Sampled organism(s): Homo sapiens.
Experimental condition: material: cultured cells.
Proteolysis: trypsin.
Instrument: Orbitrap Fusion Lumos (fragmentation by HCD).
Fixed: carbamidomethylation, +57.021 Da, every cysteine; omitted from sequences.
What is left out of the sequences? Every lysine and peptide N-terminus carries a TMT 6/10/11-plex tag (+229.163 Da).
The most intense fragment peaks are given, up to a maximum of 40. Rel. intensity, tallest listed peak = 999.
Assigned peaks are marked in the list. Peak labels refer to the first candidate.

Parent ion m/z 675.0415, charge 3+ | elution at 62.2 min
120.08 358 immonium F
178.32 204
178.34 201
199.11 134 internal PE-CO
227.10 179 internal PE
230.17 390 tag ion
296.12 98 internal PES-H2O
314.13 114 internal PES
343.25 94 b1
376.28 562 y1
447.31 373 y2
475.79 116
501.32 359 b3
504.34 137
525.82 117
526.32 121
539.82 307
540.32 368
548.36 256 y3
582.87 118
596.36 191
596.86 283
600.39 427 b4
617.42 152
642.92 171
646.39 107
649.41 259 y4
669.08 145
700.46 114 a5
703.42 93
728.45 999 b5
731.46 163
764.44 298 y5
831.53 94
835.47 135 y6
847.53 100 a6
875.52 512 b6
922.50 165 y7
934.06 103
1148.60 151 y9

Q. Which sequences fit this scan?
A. ISAVQFPESADTTAK
Probability correct: 99%

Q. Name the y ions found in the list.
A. y1, y2, y3, y4, y5, y6, y7 and y9.

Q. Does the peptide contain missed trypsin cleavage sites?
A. No.

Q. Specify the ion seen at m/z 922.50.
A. Identity of m/z 922.50: y7 - the last 7 residues (SADTTAK), charge 1+.